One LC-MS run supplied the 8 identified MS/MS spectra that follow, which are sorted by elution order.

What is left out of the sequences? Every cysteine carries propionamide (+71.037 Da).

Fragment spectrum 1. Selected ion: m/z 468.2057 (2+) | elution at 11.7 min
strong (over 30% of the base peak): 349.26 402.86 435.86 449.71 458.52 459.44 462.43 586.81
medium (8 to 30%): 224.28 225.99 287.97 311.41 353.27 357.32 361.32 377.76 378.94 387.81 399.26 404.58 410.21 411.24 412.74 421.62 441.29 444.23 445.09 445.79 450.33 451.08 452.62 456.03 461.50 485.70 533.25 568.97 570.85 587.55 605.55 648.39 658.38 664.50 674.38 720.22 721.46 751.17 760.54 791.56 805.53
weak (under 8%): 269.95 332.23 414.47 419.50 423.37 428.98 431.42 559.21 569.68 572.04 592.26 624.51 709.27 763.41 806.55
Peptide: DGDDALSSR
Estimated probability: 99%
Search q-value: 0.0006
Ion assignments:
- b3-H2O, 269.95
- b3, 287.97
- y3-NH3, 332.23
- y3, 349.26
- y4, 462.43
- y5, 533.25
- a6, 559.21
- y6, 648.39
- b7, 674.38
- y7, 763.41

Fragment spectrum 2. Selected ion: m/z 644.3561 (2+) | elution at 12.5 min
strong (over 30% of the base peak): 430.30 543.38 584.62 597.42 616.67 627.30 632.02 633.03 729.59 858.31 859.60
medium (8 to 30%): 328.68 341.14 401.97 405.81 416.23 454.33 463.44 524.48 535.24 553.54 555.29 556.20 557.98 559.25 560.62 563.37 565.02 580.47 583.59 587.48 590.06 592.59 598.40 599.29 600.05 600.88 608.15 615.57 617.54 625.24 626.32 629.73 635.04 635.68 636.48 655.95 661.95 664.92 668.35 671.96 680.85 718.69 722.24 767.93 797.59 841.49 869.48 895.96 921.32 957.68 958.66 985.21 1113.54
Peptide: SDKVEAANAVKR
Estimated probability: 99%
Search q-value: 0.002
Ion assignments:
- b4, 430.30
- y10++, 543.38
- b5, 559.25
- y5, 587.48
- precursor-H2O++, 635.68
- y7, 729.59
- y8-NH3, 841.49
- y8, 858.31
- b9-NH3, 869.48
- y9, 957.68
- b11, 1113.54

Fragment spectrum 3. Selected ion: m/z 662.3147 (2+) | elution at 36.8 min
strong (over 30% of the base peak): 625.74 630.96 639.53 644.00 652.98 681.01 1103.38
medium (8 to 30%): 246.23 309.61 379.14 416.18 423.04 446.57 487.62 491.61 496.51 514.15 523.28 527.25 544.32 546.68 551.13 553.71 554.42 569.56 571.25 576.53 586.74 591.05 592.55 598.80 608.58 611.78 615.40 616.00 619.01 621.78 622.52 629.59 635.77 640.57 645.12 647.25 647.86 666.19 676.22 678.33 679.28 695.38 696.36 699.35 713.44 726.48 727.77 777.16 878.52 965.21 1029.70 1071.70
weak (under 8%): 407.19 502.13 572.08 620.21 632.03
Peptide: SMAGSLTTEEAAR
Estimated probability: 90%
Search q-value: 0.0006
Ion assignments:
- y2, 246.23
- b5-H2O, 416.18
- y12++, 619.01
- precursor-H2O++, 652.98
- y6, 676.22
- b9, 878.52

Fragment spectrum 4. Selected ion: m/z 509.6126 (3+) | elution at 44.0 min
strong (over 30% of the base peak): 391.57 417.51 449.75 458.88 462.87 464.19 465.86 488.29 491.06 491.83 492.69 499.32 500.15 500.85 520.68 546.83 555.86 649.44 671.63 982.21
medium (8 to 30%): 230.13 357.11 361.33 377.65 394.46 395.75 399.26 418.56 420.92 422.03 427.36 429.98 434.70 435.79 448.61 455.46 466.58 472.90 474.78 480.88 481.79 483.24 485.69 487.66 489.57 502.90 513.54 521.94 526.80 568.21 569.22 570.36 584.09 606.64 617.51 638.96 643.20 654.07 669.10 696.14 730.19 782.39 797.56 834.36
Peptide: TKPLSAAQLEAGANR
Estimated probability: 99%
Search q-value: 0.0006
Ion assignments:
- b2, 230.13
- b8++ or y4-H2O, 399.26
- y4, 417.51
- y4 M+1, 418.56
- y8++, 429.98
- y5, 488.29
- y10++, 500.85
- b10++, 520.68
- b11++, 555.86
- y13++, 649.44
- y7, 730.19
- b8, 797.56

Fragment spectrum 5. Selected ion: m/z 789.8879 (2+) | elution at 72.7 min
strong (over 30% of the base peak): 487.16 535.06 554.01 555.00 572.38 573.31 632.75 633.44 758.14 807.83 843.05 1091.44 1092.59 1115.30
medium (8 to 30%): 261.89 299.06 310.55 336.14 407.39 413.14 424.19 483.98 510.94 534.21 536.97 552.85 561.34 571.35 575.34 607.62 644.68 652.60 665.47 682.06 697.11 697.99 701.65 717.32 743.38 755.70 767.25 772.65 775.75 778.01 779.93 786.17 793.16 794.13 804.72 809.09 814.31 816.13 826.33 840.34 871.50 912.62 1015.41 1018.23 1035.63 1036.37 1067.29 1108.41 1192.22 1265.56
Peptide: M(ox)MGKPVDGLVAGMEK
Estimated probability: 85%
Alternative assignments: MM(ox)GKPVDGLVAGMEK, 10%
The doubt is over which residue is modified.
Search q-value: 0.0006
Ion assignments (top candidate):
- b3, 336.14
- y5, 535.06
- b7-NH3, 758.14
- b8-H2O, 814.31
- y10, 1018.23
- y11, 1115.30

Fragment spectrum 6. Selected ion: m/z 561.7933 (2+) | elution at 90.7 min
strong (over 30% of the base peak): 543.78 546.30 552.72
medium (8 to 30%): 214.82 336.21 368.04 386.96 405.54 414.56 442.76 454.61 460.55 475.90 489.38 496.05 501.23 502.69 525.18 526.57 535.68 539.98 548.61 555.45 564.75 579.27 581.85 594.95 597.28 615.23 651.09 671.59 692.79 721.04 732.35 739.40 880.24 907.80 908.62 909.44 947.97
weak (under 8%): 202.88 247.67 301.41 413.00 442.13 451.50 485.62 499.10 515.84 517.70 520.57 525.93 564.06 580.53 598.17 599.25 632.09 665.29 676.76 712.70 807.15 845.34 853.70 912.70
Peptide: TLTDLAGEFR
Estimated probability: 99%
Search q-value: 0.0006
Ion assignments:
- precursor-H2O++, 552.72
- y5, 579.27
- b6-H2O, 597.28
- b6-H2O M+1, 598.17
- b6, 615.23
- y8, 908.62
- y8 M+1, 909.44

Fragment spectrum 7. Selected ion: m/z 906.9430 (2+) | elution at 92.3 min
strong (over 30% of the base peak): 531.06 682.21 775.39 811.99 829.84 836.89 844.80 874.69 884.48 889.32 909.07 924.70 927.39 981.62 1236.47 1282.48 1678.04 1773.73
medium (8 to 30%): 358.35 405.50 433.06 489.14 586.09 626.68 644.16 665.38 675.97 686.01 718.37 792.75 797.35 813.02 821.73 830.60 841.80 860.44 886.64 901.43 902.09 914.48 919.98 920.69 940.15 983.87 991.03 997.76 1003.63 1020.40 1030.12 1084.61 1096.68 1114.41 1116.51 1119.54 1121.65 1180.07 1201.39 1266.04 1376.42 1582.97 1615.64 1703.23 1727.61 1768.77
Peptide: NGEVADIMPGNALPMQR
Estimated probability: 99%
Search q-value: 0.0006
Ion assignments:
- y4, 531.06
- b6, 586.09
- y5, 644.16
- b7-NH3, 682.21
- y15++, 821.73
- y8, 886.64
- b9, 927.39
- y10, 1114.41
- b13, 1282.48

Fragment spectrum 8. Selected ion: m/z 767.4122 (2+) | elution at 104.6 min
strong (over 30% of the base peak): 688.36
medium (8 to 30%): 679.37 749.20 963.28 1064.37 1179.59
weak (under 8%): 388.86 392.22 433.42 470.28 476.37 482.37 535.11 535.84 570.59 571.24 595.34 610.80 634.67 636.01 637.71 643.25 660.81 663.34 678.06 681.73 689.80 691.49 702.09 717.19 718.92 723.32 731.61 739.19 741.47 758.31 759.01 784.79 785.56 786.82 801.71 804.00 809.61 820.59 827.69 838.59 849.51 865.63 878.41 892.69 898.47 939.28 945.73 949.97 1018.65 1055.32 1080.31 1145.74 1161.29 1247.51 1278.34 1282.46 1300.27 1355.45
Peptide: SAPVDTPLGTLTFSK
Estimated probability: 99%
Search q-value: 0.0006
Ion assignments:
- b6, 571.24
- y5, 595.34
- y13-H2O++ or y6-NH3, 679.37
- y13++, 688.36
- precursor-H2O++, 758.31
- y8-NH3, 849.51
- y9, 963.28
- y10, 1064.37
- y11, 1179.59
- b13-H2O, 1282.46

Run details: Biological source: Desulfovibrio falkowii. Tests whether Desulfovibrio desulfuricans strain G11 fixes CO2 through the reductive glycine pathway. Label-free proteomes of cells grown autotrophically (H2/CO2/sulphate) were compared with cells grown heterotrophically with added acetate (acetate/H2/CO2/sulphate), in biological replicates; only two heterotrophic runs are in this set. Cell pellets sonicated; 10 µg protein on C18 Empore stage-tip, DTT reduction, alkylation, on-tip trypsin digestion; nanoLC (Magic C18AQ) with LTQ-Orbitrap XL, label-free. Sample conditions: strain: G11 (DSM 7057); material: cells; medium: heterotrophic (acetate/H2/CO2/sulphate); time: late exponential phase. Proteins were proteolysed with trypsin. Fragment ions were generated by CID. Expect fragment mass errors of up to 0.5 m/z.